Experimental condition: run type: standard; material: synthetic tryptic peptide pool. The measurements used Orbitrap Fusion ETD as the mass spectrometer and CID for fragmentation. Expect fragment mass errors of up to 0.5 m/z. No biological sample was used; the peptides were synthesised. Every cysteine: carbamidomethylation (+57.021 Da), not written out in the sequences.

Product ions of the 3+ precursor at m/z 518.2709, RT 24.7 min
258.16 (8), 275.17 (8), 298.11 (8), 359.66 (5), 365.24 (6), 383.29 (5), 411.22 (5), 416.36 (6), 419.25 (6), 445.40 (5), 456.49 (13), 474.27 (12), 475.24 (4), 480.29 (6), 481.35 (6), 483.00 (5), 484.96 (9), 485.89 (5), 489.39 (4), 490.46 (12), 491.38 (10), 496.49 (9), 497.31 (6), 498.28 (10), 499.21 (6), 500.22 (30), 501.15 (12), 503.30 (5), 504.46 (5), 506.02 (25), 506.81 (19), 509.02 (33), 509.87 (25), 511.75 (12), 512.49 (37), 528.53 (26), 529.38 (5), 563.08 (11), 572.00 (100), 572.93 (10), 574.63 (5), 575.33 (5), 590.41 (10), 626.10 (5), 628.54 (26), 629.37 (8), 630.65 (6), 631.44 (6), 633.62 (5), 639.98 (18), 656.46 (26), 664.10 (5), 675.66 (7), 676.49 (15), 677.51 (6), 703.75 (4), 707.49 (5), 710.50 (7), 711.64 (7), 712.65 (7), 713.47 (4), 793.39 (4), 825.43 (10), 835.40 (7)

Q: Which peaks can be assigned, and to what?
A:
258.16 → y2-NH3
275.17 → y2
298.11 → b3
411.22 → b4
416.36 → y7++
480.29 → b5-H2O
484.96 → y8++
498.28 → b5
512.49 → p-H2O+++
528.53 → y9++
563.08 → y10-H2O++
572.00 → y10++
590.41 → y5
628.54 → y11++
639.98 → b12++
835.40 → b8

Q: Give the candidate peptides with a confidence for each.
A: [Gln->pyro-Glu]-QGELSSHIKVSEQK
How sure: 0.99

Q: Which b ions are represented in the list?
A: b3, b4, b5, b8 and b12.

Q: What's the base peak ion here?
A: That's y10++ at m/z 572.00, in other words the last 10 residues (SSHIKVSEQK), charge 2+.

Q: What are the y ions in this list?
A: y2, y5, y7, y8, y9, y10 and y11.